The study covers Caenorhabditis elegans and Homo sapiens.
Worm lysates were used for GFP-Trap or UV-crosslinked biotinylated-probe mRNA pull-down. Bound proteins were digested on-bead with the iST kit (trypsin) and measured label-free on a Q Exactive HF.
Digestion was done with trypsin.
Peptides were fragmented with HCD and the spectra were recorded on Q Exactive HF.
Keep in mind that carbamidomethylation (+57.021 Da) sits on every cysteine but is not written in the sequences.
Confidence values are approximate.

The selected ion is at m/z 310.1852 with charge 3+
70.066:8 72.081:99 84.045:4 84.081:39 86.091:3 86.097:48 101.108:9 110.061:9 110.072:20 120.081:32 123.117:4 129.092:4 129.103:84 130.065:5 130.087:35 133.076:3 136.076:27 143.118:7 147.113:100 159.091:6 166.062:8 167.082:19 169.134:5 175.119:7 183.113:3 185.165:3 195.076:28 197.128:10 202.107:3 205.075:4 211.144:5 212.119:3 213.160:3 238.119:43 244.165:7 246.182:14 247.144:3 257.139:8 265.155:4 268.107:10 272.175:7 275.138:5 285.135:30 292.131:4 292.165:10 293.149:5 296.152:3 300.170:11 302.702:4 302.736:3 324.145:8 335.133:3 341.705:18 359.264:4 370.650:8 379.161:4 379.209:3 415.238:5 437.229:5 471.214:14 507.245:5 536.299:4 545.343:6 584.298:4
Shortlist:
1. VFHWLVK | 99%
Molecular formula: C48H69N11O8
Precursor error: +0.8 ppm
Bond coverage: 6 of 6
Protein: Myosin-1 (myo-1, P02567)
Residues the ladder does not order: none
Fragment annotation: 147.113 (y1), 246.182 (y2), 359.264 (y3), 545.343 (y4), 341.705 (y5++), 415.238 (y6++), 247.144 (b2), 129.103 (y1-H2O), 130.087 (y1-NH3), 185.165 (int LV-CO), 213.160 (int LV), 257.139 (int FH-CO), 272.175 (int WL-CO), 285.135 (int FH), 296.152 (int HW-CO), 300.170 (int WL), 324.145 (int HW), 437.229 (int HWL), 471.214 (int FHW), 536.299 (int HWLV), 584.298 (int FHWL), 72.081 (Imm-V), 84.081 (Imm-K-NH3), 86.097 (Imm-L/I), 101.108 (Imm-K), 110.072 (Imm-H), 120.081 (Imm-F), 159.091 (Imm-W)